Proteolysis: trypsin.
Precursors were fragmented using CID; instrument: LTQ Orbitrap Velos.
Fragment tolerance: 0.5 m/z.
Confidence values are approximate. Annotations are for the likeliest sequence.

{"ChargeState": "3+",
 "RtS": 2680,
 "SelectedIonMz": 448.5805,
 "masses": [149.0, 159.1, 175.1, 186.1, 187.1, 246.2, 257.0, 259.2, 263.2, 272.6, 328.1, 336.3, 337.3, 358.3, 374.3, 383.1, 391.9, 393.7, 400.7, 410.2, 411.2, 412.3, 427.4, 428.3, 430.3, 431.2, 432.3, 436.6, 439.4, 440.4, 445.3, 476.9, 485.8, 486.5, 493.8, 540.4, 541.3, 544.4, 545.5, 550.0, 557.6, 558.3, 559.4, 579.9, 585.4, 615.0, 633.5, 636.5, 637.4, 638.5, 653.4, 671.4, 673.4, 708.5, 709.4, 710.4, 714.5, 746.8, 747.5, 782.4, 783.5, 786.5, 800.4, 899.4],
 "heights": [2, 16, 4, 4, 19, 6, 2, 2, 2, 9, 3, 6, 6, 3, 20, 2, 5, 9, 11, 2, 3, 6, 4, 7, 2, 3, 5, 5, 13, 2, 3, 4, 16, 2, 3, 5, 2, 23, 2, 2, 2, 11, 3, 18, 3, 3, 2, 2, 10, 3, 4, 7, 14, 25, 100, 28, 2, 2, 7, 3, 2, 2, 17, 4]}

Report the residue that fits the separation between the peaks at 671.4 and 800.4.
The distance between the peaks is 129.0, which fits the residue mass of glutamate (E), 129.0.

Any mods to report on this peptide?
No, none to report.

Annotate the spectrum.
175.1 y1 +R, 246.2 y2 +A, 374.3 y3 +Q, 544.4 y5 +VA, 272.6 y5^2, 673.4 y6 +E, 337.3 y6^2, 786.5 y7 +I, 393.7 y7^2, 493.8 y9^2 +SI, 579.9 y11^2 +AT, 186.1 b2 +GQ, 358.3 b4 +AT, 558.3 b6 +SI, 671.4 b7 +I, 336.3 b7^2, 800.4 b8 +E, 400.7 b8^2, 485.8 b10^2 +VA, 550.0 b11^2 +Q, 585.4 b12^2 +A, 653.4 b7-H2O, 545.5 y5+i, 559.4 b6+i

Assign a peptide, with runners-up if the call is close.
GQATSIIEVAQAR, firm

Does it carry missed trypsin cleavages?
None.